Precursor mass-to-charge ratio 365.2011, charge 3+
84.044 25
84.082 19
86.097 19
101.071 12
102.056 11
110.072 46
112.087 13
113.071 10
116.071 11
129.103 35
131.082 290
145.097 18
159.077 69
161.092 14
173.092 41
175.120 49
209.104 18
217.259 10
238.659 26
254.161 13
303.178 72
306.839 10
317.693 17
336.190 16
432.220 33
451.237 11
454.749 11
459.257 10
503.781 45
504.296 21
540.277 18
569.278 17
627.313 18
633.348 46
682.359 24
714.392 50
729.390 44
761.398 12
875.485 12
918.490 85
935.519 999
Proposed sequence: SAPRLHEQR, probability 99%
PTMs: none | Elemental formula: C45H76N18O14 | Calculated monoisotopic mass: 1092.5788 Da | Error: +2.4 ppm | Bond coverage: 7 of 8 | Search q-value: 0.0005 | Protein match: Delta(24)-sterol reductase (DHCR24, Q15392) | Position in protein: 62-70 | Organism: Homo sapiens | Neutral mass: 1092.581 Da
Fragment annotation:
175.120	y1
303.178	y2
432.220	y3
569.278	y4
682.359	y5
935.519	y7
503.781	y8(2+)
336.190	y8(3+)
159.077	b2
918.490	y7-NH3
459.257	y7-H2O(2+)
451.237	b8-H2O(2+)
131.082	a2
254.161	internal-PR
633.348	internal-PRLHE
84.044	immonium E-H2O
86.097	immonium L/I
101.071	immonium Q
102.056	immonium E
110.072	immonium H
112.087	immonium R-NH3

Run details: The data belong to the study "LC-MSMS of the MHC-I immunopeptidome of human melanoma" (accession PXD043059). Sample: Homo sapiens. Undigested sample; no protease applied. Data acquired on orbitrap.